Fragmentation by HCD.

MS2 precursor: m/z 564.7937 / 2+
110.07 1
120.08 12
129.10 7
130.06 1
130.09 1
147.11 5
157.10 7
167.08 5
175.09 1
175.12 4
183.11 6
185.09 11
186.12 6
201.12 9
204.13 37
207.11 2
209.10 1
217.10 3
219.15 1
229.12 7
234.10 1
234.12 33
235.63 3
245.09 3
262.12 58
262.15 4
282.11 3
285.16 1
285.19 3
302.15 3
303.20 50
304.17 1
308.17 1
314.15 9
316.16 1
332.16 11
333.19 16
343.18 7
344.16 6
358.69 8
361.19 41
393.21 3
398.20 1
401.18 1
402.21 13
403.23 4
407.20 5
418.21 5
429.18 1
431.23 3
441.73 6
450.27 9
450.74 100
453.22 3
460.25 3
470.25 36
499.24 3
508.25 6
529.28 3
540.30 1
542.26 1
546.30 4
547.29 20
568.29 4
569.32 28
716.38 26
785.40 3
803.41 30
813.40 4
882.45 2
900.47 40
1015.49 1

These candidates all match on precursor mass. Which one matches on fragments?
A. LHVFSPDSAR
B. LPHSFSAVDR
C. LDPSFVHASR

Option C, LDPSFVHASR. Ion types: b and y; matched: 4 for A, 5 for B and 15 for C.

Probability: 0.99
Marked peaks:
175.12	y1
262.15	y2
333.19	y3
470.25	y4
569.32	y5
285.16	y5^2
716.38	y6
358.69	y6^2
803.41	y7
402.21	y7^2
900.47	y8
450.74	y8^2
1015.49	y9
508.25	y9^2
229.12	b2
316.16	y3-NH3
453.22	y4-NH3
785.40	y7-H2O
393.21	y7-H2O^2
882.45	y8-H2O
441.73	y8-H2O^2
499.24	y9-H2O^2
542.26	b5-H2O
201.12	a2
157.10	int. PS-CO
167.08	int. PS-H2O
185.09	int. PS
209.10	int. HA
308.17	int. VHA
314.15	int. PSF-H2O
332.16	int. PSF
431.23	int. PSFV
568.29	int. PSFVH
110.07	imm. H
120.08	imm. F